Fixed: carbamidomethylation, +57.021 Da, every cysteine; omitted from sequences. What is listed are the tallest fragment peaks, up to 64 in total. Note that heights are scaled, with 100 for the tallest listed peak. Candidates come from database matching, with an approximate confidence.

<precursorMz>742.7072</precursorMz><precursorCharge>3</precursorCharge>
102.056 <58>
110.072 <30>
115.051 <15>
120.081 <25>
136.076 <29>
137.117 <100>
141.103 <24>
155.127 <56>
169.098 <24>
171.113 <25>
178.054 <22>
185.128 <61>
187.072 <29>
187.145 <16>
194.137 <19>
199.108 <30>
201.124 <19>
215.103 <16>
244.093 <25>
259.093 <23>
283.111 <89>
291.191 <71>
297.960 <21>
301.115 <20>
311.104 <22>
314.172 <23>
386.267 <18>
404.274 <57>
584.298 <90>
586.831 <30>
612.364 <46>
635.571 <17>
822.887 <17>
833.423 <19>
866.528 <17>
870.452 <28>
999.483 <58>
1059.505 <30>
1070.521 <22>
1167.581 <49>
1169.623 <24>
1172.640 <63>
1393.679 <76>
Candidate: GGGEEPGK[Label:13C(6)15N(2)]LPEPAEEESQVLR[Label:13C(6)15N(4)] (very likely)
Elemental formula: C81[13C]12H150N20[15N]6O36 | Mass error: +3.0 ppm | Share of listed intensity explained: 47% | Bonds covered: 9 of 20 | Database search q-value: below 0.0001 | From protein: Protein lin-28 homolog B (LIN28B, Q6ZN17) | Residues: 9-29 | Precursor neutral mass: 2225.100 Da | Order taken from the database: G3-E4, E5-L9, P10-E11, S17-L20
Explained peaks: y1 185.128 | y5 612.364 | y7 870.452 | y8 999.483 | y9 1070.521 | y10 1167.581 | y10^2 584.298 | y12 1393.679 | b2 115.051 | b4 301.115 | b9 833.423 | b11 1059.505 | int(GGE) 244.093 | int(PGK[Label:13C(6)15N(2)]) 291.191 | int(PGK[Label:13C(6)15N(2)]L) 404.274 | imm. E 102.056

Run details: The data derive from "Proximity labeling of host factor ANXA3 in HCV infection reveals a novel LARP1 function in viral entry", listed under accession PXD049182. Sample conditions: organism: Homo sapiens; hepatitis C virus; strain: Huh7.5; material: cell lysate streptavidin pull-down; extract: biotinylated proteins, streptavidin enrichment, in-gel trypsin digest. Digest: trypsin. Mass spectrometer: Q Exactive. Fragmentation method: HCD.